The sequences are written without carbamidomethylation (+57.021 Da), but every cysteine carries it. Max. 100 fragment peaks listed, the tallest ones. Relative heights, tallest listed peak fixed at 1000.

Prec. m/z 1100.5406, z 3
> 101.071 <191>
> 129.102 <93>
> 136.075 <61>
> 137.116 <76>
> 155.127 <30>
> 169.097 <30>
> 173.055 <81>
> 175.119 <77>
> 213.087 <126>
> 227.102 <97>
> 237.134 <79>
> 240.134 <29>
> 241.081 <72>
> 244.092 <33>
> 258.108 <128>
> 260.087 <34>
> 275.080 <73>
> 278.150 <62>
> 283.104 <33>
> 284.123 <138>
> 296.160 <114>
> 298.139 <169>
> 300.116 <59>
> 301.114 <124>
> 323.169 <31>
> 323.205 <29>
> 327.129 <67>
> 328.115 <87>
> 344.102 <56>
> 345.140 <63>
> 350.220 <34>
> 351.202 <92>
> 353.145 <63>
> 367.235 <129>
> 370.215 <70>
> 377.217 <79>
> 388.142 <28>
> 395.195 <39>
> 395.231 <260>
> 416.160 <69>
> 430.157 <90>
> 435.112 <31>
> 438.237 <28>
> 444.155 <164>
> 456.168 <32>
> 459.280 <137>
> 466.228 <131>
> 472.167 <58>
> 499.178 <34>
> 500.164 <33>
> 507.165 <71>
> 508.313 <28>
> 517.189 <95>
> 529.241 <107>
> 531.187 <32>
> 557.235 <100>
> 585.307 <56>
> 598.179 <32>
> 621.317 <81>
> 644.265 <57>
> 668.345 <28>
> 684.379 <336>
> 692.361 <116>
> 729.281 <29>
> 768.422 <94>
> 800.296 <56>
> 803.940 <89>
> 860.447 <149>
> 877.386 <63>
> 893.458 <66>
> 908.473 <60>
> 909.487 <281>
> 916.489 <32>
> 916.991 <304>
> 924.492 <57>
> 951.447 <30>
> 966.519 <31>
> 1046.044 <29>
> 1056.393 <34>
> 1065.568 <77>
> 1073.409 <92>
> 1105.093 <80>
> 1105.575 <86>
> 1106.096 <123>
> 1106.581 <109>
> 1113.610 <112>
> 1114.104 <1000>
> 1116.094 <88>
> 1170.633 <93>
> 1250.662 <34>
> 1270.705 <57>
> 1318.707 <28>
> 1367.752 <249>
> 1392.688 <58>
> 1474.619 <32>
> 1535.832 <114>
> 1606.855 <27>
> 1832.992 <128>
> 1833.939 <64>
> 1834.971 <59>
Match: GDQESPDACLPPTVPEAPAPPQK[Label:13C(6)15N(2)]PLNSQSQK[Label:13C(6)15N(2)]
Certainty: firm, 99%
Mass error: -3.4 ppm; Bond coverage: 19 of 30; Protein: Mediator of DNA damage checkpoint protein 1 (MDC1, Q14676); Measured neutral mass: 3298.600 Da
Peaks accounted for:
- 1114.10: y21²⁺
- 684.38: y12²⁺
- 916.99: y17²⁺
- 909.49: y8
- 1367.75: y12
- 101.07: imm(Q)
- 298.14: internal PEA
- 444.16: internal PDAC
- 284.12: internal PDA
- 459.28: internal PPQK[Label:13C(6)15N(2)]
- 466.23: internal PEAPA
- 1832.99: y17
- 258.11: internal QE
- 213.09: internal PD
- 301.11: b3
- 296.16: internal PPT
- 1535.83: y14
- 557.24: internal PDACL
- 227.10: internal PE
- 517.19: b5
- 768.42: y14²⁺
- 1170.63: y22²⁺
- 1073.41: b10
- 430.16: b4
- 803.94: y15²⁺
- 1105.58: y21-NH3²⁺
- 621.32: internal PPTVPE
- 173.06: b2
- 1105.09: y21-H2O²⁺
- 1065.57: y20²⁺
- 137.12: y1-H2O
- 370.22: y3
- 327.13: internal QES-H2O
- 345.14: internal QES
- 278.15: internal PPT-H2O
- 908.47: y17-NH3²⁺
- 300.12: internal SPD
- 1392.69: b27-H2O²⁺
- 1270.71: y11
- 585.31: y5
- 800.30: b8
- 499.18: b5-H2O
- 1250.66: y23²⁺
- 1056.39: b10-NH3
- 500.16: b5-NH3
- 244.09: internal DQ
- 283.10: b3-H2O
- 323.17: internal PPQ
- 966.52: y18²⁺
- 169.10: internal AP
- 155.13: y1
- 240.13: internal APA
- 729.28: b7

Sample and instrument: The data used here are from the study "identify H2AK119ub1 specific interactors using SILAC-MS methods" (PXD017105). The material is from Homo sapiens. The study seeks nuclear proteins that bind specifically to nucleosomes carrying H2A lysine 119 monoubiquitination. Immobilised unmodified H2A or H2AK119ub1 mononucleosomes were incubated with SILAC light or heavy 293T nuclear extracts, and the pull-downs were combined and analysed in forward and label-swapped reverse experiments, each in duplicate. Conditions of this sample: strain: HEK293T; material: nuclear extract pull-down; extract: mononucleosome pull-down, in-gel digest; bait: H2AK119ub1 mononucleosome and unmodified H2A mononucleosome mixed. Protease for the digest: trypsin. Acquisition details: instrument Q Exactive, fragmentation HCD.